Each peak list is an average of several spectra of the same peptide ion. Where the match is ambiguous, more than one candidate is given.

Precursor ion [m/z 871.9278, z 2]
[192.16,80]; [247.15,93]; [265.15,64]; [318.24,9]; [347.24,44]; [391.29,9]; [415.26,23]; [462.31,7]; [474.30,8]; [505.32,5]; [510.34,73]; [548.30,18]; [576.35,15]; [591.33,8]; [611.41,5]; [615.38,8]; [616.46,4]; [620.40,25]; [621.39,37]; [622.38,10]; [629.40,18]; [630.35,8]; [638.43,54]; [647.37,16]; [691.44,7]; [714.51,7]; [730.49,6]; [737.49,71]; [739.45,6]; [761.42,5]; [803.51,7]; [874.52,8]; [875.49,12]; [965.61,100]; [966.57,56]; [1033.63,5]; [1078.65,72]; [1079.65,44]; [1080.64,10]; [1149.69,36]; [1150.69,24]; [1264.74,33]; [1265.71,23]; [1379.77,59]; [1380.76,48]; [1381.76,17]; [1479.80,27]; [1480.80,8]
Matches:
1. YTVDDALDIVQYAEK [99%]
Mods: none
Matched intensity: 77%
Backbone bonds with an ion: 10 of 14
Order not shown by the fragments: Y1-T2, D8-I9, A13-K15
Ion assignments:
| m/z | ion |
|---|---|
| 347.24 | y3 +AEK |
| 510.34 | y4 +Y |
| 638.43 | y5 +Q |
| 737.49 | y6 +V |
| 965.61 | y8 +DI |
| 1078.65 | y9 +L |
| 1149.69 | y10 +A |
| 1264.74 | y11 +D |
| 1379.77 | y12 +D |
| 265.15 | b2 +YT |
| 620.40 | y5-18 |
| 621.39 | y5-17 |
| 474.30 | y8-18^2 |
| 247.15 | b2-18 |
| 462.31 | b4-17 |
| 576.35 | b5-18 |
| 647.37 | b6-18 |
| 761.42 | b7-17 |
| 875.49 | b8-18 |
| 622.38 | y5-17 iso1 |
| 966.57 | y8 iso1 |
| 1079.65 | y9 iso1 |
| 1150.69 | y10 iso1 |
| 1265.71 | y11 iso1 |
| 1380.76 | y12 iso1 |

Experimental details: Species: Zea mays. The spectra were recorded with HCD fragmentation. Fragment m/z values are accurate only to about 0.5.